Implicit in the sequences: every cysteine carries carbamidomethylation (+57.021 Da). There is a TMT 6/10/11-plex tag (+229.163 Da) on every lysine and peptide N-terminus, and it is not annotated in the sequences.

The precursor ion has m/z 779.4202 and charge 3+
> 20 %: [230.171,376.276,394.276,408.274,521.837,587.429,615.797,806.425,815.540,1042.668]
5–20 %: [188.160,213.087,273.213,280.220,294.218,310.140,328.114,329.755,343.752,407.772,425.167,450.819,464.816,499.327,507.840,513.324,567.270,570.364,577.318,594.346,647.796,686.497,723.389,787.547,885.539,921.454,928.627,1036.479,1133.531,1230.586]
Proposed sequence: KVEINPPDDM(+15.99)EW(+31.99)K
Match confidence: 0.80
Other possibilities: KVEINPP(+15.99)DDMEW(+31.99)K, 0.10
These differ only in where the modification sits.
Source protein: Protein SGT1 homolog (Sugt1, Q9CX34)
Location: 322-334
Taxon: Mus musculus
Measured neutral mass: 2335.239 Da
Interpreted peaks, assuming the first:
213.087 → int PD
230.171 → tag ion
294.218 → b(1)(2+)
310.140 → int PPD
328.114 → int PDD
343.752 → b(2)(2+)
376.276 → y(1)
408.274 → b(3)(2+)
425.167 → int PPDD
464.816 → b(4)(2+)
513.324 → b(5)-NH3(2+)
521.837 → b(5)(2+)
570.364 → b(6)(2+)
577.318 → y(2)-NH3
587.429 → b(1)
594.346 → y(2)
615.797 → y(8)-CH4SO(2+)
647.796 → y(8)(2+)
686.497 → b(2)
723.389 → y(3)
787.547 → a(3)
806.425 → y(4)-CH4SO
815.540 → b(3)
921.454 → y(5)-CH4SO
928.627 → b(4)
1036.479 → y(6)-CH4SO
1042.668 → b(5)
1133.531 → y(7)-CH4SO
1230.586 → y(8)-CH4SO

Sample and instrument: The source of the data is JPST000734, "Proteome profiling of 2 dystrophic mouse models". Sampled organism(s): Mus musculus. The sample: strain: C57BL/6 background; material: tibialis anterior muscle; health: mixed: healthy and Duchenne muscular dystrophy models; multiplexed genotypes: wild type, mdx, mdx52 (3 mice each); fraction: IEF fraction 45. The peptides result from digestion with trypsin. Setup: Q Exactive, HCD.